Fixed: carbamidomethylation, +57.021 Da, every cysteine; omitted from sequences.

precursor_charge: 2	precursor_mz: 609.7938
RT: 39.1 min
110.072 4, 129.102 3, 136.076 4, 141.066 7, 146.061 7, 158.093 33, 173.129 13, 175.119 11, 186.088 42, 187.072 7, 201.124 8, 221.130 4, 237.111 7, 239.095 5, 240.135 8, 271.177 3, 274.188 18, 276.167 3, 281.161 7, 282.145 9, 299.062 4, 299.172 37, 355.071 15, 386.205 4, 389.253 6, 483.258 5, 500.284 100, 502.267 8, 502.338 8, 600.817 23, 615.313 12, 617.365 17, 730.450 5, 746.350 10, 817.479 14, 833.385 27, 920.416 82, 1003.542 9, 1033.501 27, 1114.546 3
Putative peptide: NALSSMDPEVR, probability 0.99
Modifications: none; Monoisotopic mass: 1217.5710 Da; Precursor error: +1.6 ppm; Share of listed intensity explained: 73%; Backbone bonds with an ion: 8 of 10; Species: Homo sapiens
Annotated peaks: 175.119 (y1); 274.188 (y2); 500.284 (y4); 615.313 (y5); 746.350 (y6); 833.385 (y7); 920.416 (y8); 1033.501 (y9); 186.088 (b2); 299.172 (b3); 386.205 (b4); 483.258 (y4-17); 281.161 (b3-18); 282.145 (b3-17); 158.093 (a2); 271.177 (a3); 173.129 (internal-LS-28); 201.124 (internal-LS)

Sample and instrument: The sample analysed here came from Homo sapiens. The peptides come from proteins digested with trypsin. Fragmented using HCD.